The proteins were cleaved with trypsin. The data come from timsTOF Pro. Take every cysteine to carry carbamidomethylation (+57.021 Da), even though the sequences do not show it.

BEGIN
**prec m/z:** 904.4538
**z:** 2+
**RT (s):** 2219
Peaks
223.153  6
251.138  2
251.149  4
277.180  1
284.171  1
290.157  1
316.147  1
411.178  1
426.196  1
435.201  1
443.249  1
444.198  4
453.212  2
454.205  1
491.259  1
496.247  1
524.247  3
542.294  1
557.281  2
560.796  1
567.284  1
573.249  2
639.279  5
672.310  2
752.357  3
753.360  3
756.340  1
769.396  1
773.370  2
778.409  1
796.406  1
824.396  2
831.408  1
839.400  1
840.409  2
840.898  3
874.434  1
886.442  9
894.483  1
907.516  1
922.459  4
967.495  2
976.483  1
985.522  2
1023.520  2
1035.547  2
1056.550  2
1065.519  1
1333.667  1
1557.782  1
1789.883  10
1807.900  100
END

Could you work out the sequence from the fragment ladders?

For precursor m/z 904.4538 and charge 2+: neutral mass 1806.893 Da.

y ions read from the C-terminal end; the starting point is water plus a proton (19.018):
y2 284.171: +265.153 = tentatively H + K, order unknown
y3 444.198: +160.027 = C(+57.02)
y4 557.281: +113.083 = L/I
y5 672.310: +115.029 = D
y6 773.370: +101.060 = T
y7 886.442: +113.072 = L/I
y8 985.522: +99.080 = V
y9 1056.550: +71.028 = A
The whole peptide (MH+) lies 751.35 above the last y ion, matching an unread stretch

b series (read from the N-terminus; start 1.007, a proton):
b2 251.149: +250.142 = tentatively H + L/I, order unknown
b4 453.212: +202.063 = tentatively A + M, or D + S, order unknown
b5 524.247: +71.035 = A
b6 639.279: +115.032 = D
b7 752.357: +113.078 = L/I
b9 922.459: +170.102 = tentatively A + V, or G + L/I, order unknown
b10 1035.547: +113.088 = L/I

Partial sequence: <250.142><202.063>ADLAVLTDLC<265.153>. L is written for L/I.

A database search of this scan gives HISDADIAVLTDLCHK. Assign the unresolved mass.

The gap of 250.142 is HI, calculated 250.143.
The gap of 202.063 is SD, calculated 202.059.
The gap of 265.153 is HK, calculated 265.154.
The whole peptide comes to 1806.893 Da, against 1806.893 measured.

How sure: 0.99
Ions assigned:
223.15 a2
251.15 b2
284.17 y2
411.18 int LCH
435.20 b4-H2O
443.25 int LTDL
444.20 y3
453.21 b4
524.25 b5
557.28 y4
639.28 b6
672.31 y5
752.36 b7
756.34 y6-NH3
773.37 y6
831.41 b15++
886.44 y7
922.46 b9
967.50 y8-H2O
985.52 y8
1035.55 b10
1056.55 y9
1557.78 y14
1807.90 prec